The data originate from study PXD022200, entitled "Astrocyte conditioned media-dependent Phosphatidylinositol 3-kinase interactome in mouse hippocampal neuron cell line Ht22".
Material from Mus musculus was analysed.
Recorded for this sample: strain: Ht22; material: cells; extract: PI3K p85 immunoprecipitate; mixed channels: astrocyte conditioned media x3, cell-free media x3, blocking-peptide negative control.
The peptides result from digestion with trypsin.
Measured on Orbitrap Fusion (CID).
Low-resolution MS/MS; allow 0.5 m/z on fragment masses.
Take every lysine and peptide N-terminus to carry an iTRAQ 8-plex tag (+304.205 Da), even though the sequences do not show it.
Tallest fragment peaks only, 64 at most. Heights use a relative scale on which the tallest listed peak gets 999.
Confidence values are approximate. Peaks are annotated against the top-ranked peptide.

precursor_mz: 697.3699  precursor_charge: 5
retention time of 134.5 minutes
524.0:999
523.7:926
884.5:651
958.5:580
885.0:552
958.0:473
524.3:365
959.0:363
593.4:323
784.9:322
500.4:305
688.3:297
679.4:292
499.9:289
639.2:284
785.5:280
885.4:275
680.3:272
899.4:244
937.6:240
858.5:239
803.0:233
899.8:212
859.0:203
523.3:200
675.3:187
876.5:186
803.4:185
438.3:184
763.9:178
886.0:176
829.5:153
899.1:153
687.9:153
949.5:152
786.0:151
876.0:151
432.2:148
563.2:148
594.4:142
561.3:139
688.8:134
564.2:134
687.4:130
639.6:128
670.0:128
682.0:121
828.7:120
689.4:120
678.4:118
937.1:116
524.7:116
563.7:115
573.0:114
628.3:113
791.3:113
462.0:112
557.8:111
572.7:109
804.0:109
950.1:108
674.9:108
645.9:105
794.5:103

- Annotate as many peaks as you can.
  y3 432.2, y4 561.3, y5 675.3, y11²⁺ 682.0, y13²⁺ 803.0, y14²⁺ 884.5, y15²⁺ 958.0, b8²⁺ 784.9

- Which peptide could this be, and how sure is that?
  FNKEQQNAFYEILHLPNLNEEQR (prob. 99%)